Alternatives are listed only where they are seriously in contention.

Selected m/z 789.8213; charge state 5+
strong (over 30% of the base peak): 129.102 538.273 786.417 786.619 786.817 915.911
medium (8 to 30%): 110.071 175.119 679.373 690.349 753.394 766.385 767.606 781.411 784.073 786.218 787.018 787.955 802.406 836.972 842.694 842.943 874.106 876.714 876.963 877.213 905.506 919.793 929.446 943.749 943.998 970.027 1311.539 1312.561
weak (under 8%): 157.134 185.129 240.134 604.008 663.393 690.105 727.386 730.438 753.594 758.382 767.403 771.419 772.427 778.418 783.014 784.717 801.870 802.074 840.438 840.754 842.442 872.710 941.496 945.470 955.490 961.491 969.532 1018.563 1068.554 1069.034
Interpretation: LAEKHNVLVALHTDHCQPEHVDTFLRPLIAESRR, probability 0.90
Formula: C173H278N54O50S
Mass error: +2.8 ppm
Explained intensity: 42%
Bond coverage: 11 of 33
Taxon: Akkermansia muciniphila
Neutral mass: 3944.070 Da
Explained peaks:
y1	175.119
y14(2+)	836.972
y15(3+)	604.008
y16(2+)	970.027
y17(2+)	1018.563
y17(3+)	679.373
y20(3+)	802.074
y21(3+)	840.438
y22(3+)	874.106
y23(3+)	919.793
b2	185.129
b8	905.506
b12(2+)	663.393
b14(2+)	771.419
b17(2+)	955.490
b19(2+)	1068.554
b20(3+)	758.382
a2	157.134
precursor-18(5+)	786.218
precursor-17(5+)	786.417
H immonium	110.071
precursor-17(5+) 13C	786.619
precursor-17(5+) 13C2	786.817
precursor-17(5+) 13C3	787.018
y20(3+) 13C	802.406

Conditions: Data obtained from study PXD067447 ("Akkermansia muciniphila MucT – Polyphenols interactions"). The sample comes from Akkermansia muciniphila ATCC BAA-835. Experimental condition: strain: MucT (ATCC BAA-835); material: cells; medium: basal medium; treatment: vehicle control; time: 21 h. Proteins were proteolysed with trypsin. Fragment spectra were generated by HCD and measured on Orbitrap Exploris 480.